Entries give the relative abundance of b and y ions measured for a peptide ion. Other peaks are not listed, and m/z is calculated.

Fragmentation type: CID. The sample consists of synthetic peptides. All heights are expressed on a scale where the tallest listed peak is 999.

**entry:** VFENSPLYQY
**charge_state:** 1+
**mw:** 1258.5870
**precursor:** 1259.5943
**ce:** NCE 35
peak & m/z (Th) & norm. int. & assignment \\
1 & 473.203 & 61 & y3 \\
2 & 577.262 & 30 & b5 \\
3 & 586.287 & 10 & y4 \\
4 & 674.314 & 20 & b6 \\
5 & 683.340 & 999 & y5 \\
6 & 770.372 & 363 & y6 \\
7 & 787.398 & 141 & b7 \\
8 & 884.415 & 81 & y7 \\
9 & 950.462 & 626 & b8 \\
10 & 1013.457 & 101 & y8 \\
11 & 1078.520 & 969 & b9 \\
12 & 1160.526 & 30 & y9 \\

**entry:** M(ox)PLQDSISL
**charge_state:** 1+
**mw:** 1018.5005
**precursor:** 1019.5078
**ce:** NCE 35
peak & m/z (Th) & norm. int. & assignment \\
1 & 358.180 & 51 & b3 \\
2 & 486.238 & 143 & b4 \\
3 & 534.277 & 20 & y5 \\
4 & 601.265 & 245 & b5 \\
5 & 662.336 & 224 & y6 \\
6 & 688.297 & 173 & b6 \\
7 & 775.420 & 133 & y7 \\
8 & 801.381 & 999 & b7 \\
9 & 872.472 & 20 & y8 \\
10 & 888.413 & 479 & b8 \\

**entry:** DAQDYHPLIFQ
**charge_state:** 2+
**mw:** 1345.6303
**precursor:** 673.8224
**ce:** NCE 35
peak & m/z (Th) & norm. int. & assignment \\
1 & 294.145 & 460 & y2 \\
2 & 315.130 & 20 & b3 \\
3 & 407.229 & 50 & y3 \\
4 & 430.157 & 30 & b4 \\
5 & 527.254 & 10 & b9²⁺ \\
6 & 580.790 & 200 & y9²⁺ \\
7 & 593.220 & 60 & b5 \\
8 & 600.788 & 70 & b10²⁺ \\
9 & 617.366 & 140 & y5 \\
10 & 730.279 & 120 & b6 \\
11 & 754.425 & 110 & y6 \\
12 & 917.488 & 80 & y7 \\
13 & 940.416 & 120 & b8 \\
14 & 1032.515 & 140 & y8 \\
15 & 1053.500 & 999 & b9 \\
16 & 1200.568 & 360 & b10 \\

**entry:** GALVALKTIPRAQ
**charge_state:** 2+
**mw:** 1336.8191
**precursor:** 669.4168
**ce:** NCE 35
peak & m/z (Th) & norm. int. & assignment \\
1 & 242.150 & 120 & b3 \\
2 & 327.221 & 10 & b7²⁺ \\
3 & 341.218 & 70 & b4 \\
4 & 407.251 & 30 & y7²⁺ \\
5 & 412.255 & 240 & b5 \\
6 & 463.793 & 20 & y8²⁺ \\
7 & 471.267 & 10 & y4 \\
8 & 482.813 & 20 & b10²⁺ \\
9 & 499.311 & 110 & y9²⁺ \\
10 & 525.340 & 290 & b6 \\
11 & 548.846 & 220 & y10²⁺ \\
12 & 560.864 & 10 & b11²⁺ \\
13 & 584.352 & 529 & y5 \\
14 & 596.382 & 30 & b12²⁺ \\
15 & 605.388 & 80 & y11²⁺ \\
16 & 640.906 & 170 & y12²⁺ \\
17 & 653.434 & 60 & b7 \\
18 & 685.399 & 999 & y6 \\
19 & 754.482 & 300 & b8 \\
20 & 813.494 & 699 & y7 \\
21 & 867.566 & 20 & b9 \\
22 & 926.578 & 400 & y8 \\
23 & 997.615 & 420 & y9 \\
24 & 1096.684 & 50 & y10 \\

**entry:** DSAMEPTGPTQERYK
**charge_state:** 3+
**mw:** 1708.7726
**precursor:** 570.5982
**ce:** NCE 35
peak & m/z (Th) & norm. int. & assignment \\
1 & 203.066 & 40 & b2 \\
2 & 274.103 & 70 & b3 \\
3 & 405.144 & 50 & b4 \\
4 & 489.754 & 20 & y8²⁺ \\
5 & 534.186 & 100 & b5 \\
6 & 540.278 & 50 & y9²⁺ \\
7 & 588.804 & 539 & y10²⁺ \\
8 & 595.320 & 10 & y4 \\
9 & 631.239 & 20 & b6 \\
10 & 653.325 & 689 & y11²⁺ \\
11 & 700.809 & 20 & b13²⁺ \\
12 & 718.846 & 999 & y12²⁺ \\
13 & 723.378 & 20 & y5 \\
14 & 732.287 & 20 & b7 \\
15 & 754.364 & 749 & y13²⁺ \\
16 & 782.341 & 50 & b14²⁺ \\
17 & 789.308 & 10 & b8 \\
18 & 797.880 & 10 & y14²⁺ \\

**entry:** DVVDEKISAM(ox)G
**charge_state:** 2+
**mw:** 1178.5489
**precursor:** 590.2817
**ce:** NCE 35
peak & m/z (Th) & norm. int. & assignment \\
1 & 215.103 & 294 & b2 \\
2 & 223.075 & 95 & y2 \\
3 & 294.112 & 263 & y3 \\
4 & 311.665 & 105 & y6²⁺ \\
5 & 314.171 & 200 & b3 \\
6 & 343.671 & 32 & b6²⁺ \\
7 & 376.186 & 63 & y7²⁺ \\
8 & 381.144 & 179 & y4 \\
9 & 429.198 & 116 & b4 \\
10 & 433.700 & 11 & y8²⁺ \\
11 & 479.248 & 21 & b9²⁺ \\
12 & 483.234 & 673 & y9²⁺ \\
13 & 494.228 & 105 & y5 \\
14 & 532.768 & 53 & y10²⁺ \\
15 & 552.766 & 673 & b10²⁺ \\
16 & 558.241 & 463 & b5 \\
17 & 622.323 & 200 & y6 \\
18 & 686.336 & 63 & b6 \\
19 & 751.365 & 210 & y7 \\
20 & 799.420 & 315 & b7 \\
21 & 866.392 & 662 & y8 \\
22 & 886.452 & 294 & b8 \\
23 & 957.489 & 158 & b9 \\
24 & 965.461 & 999 & y9 \\

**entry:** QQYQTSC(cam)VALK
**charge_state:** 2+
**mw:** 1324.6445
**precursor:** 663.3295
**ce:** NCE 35
peak & m/z (Th) & norm. int. & assignment \\
1 & 257.124 & 89 & b2 \\
2 & 260.197 & 143 & y2 \\
3 & 331.234 & 285 & y3 \\
4 & 420.188 & 125 & b3 \\
5 & 430.302 & 161 & y4 \\
6 & 453.739 & 71 & y8²⁺ \\
7 & 535.271 & 428 & y9²⁺ \\
8 & 548.246 & 71 & b4 \\
9 & 590.333 & 339 & y5 \\
10 & 599.300 & 339 & y10²⁺ \\
11 & 649.294 & 54 & b5 \\
12 & 677.365 & 678 & y6 \\
13 & 736.326 & 36 & b6 \\
14 & 778.413 & 999 & y7 \\
15 & 906.471 & 321 & y8 \\
16 & 995.425 & 36 & b8 \\
17 & 1066.462 & 36 & b9 \\
18 & 1069.535 & 428 & y9 \\
19 & 1179.546 & 89 & b10 \\
20 & 1197.593 & 18 & y10 \\

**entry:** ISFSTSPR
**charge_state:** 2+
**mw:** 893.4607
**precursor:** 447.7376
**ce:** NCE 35
peak & m/z (Th) & norm. int. & assignment \\
1 & 175.119 & 66 & y1 \\
2 & 201.123 & 315 & b2 \\
3 & 348.192 & 79 & b3 \\
4 & 391.196 & 26 & y7²⁺ \\
5 & 435.224 & 118 & b4 \\
6 & 460.251 & 39 & y4 \\
7 & 694.352 & 999 & y6 \\
8 & 720.356 & 26 & b7 \\
9 & 781.384 & 184 & y7 \\

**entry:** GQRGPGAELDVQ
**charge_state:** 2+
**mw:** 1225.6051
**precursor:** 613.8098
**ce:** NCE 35
peak & m/z (Th) & norm. int. & assignment \\
1 & 246.145 & 154 & y2 \\
2 & 342.188 & 96 & b3 \\
3 & 361.172 & 58 & y3 \\
4 & 399.210 & 58 & b4 \\
5 & 433.728 & 19 & b9²⁺ \\
6 & 474.256 & 115 & y4 \\
7 & 491.241 & 250 & b10²⁺ \\
8 & 496.263 & 58 & b5 \\
9 & 521.270 & 58 & y10²⁺ \\
10 & 540.775 & 999 & b11²⁺ \\
11 & 553.284 & 77 & b6 \\
12 & 585.299 & 211 & y11²⁺ \\
13 & 603.298 & 173 & y5 \\
14 & 624.321 & 154 & b7 \\
15 & 753.364 & 211 & b8 \\
16 & 828.410 & 58 & y8 \\
17 & 866.448 & 346 & b9 \\
18 & 885.431 & 480 & y9 \\
19 & 981.475 & 384 & b10 \\
20 & 1041.532 & 38 & y10 \\
21 & 1080.543 & 672 & b11 \\

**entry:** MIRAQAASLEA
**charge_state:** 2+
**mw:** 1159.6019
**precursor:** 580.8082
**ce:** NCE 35
peak & m/z (Th) & norm. int. & assignment \\
1 & 219.098 & 50 & y2 \\
2 & 332.182 & 40 & y3 \\
3 & 401.233 & 70 & b3 \\
4 & 415.221 & 20 & b8²⁺ \\
5 & 419.214 & 70 & y4 \\
6 & 472.270 & 190 & b4 \\
7 & 490.251 & 40 & y5 \\
8 & 515.288 & 30 & y10²⁺ \\
9 & 536.284 & 999 & b10²⁺ \\
10 & 561.288 & 70 & y6 \\
11 & 600.329 & 60 & b5 \\
12 & 671.366 & 70 & b6 \\
13 & 689.346 & 10 & y7 \\
14 & 742.403 & 210 & b7 \\
15 & 760.384 & 40 & y8 \\
16 & 829.435 & 120 & b8 \\
17 & 916.485 & 30 & y9 \\
18 & 942.519 & 290 & b9 \\